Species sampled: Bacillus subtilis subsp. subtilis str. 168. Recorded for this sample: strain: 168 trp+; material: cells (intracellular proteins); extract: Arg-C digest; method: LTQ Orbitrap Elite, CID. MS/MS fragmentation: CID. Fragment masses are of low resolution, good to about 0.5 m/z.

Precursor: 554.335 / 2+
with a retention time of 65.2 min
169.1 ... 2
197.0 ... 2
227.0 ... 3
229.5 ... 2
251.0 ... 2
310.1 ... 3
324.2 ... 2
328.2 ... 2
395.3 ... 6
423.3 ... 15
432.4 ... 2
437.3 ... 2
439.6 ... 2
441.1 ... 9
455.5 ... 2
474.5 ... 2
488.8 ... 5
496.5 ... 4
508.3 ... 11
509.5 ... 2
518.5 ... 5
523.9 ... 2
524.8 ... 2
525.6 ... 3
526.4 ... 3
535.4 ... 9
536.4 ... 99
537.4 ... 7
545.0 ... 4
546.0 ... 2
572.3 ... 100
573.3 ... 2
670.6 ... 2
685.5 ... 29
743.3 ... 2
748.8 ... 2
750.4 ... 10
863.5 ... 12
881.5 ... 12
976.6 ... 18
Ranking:
- ILPVLPDDLI, probability 99%
Chemical formula: C53H90N10O15
Theoretical neutral mass: 1106.6587 Da
Intensity explained: 79%
Bond coverage: 6 of 9
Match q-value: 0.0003
From protein: NADH dehydrogenase-like protein YjlD (yjlD, P80861)
Location: 202-211
Measured neutral mass: 1106.655 Da
Cleavage: one end was not made by the enzyme
Matched peaks:
169.1 ... 2 (?)
197.0 ... 2 (?)
227.0 ... 3 (?)
229.5 ... 2 (?)
251.0 ... 2 (?)
310.1 ... 3 (?)
324.2 ... 2 (b3)
328.2 ... 2 (?)
395.3 ... 6 (a4)
423.3 ... 15 (b4)
432.4 ... 2 (?)
437.3 ... 2 (?)
439.6 ... 2 (?)
441.1 ... 9 (?)
455.5 ... 2 (?)
474.5 ... 2 (?)
488.8 ... 5 (?)
496.5 ... 4 (?)
508.3 ... 11 (a5)
509.5 ... 2 (?)
518.5 ... 5 (b5-H2O)
523.9 ... 2 (?)
524.8 ... 2 (?)
525.6 ... 3 (?)
526.4 ... 3 (?)
535.4 ... 9 (?)
536.4 ... 99 (b5)
537.4 ... 7 (b5 isotope)
545.0 ... 4 (?)
546.0 ... 2 (?)
572.3 ... 100 (y5)
573.3 ... 2 (y5 isotope)
670.6 ... 2 (?)
685.5 ... 29 (y6)
743.3 ... 2 (?)
748.8 ... 2 (?)
750.4 ... 10 (?)
863.5 ... 12 (b8)
881.5 ... 12 (y8)
976.6 ... 18 (b9)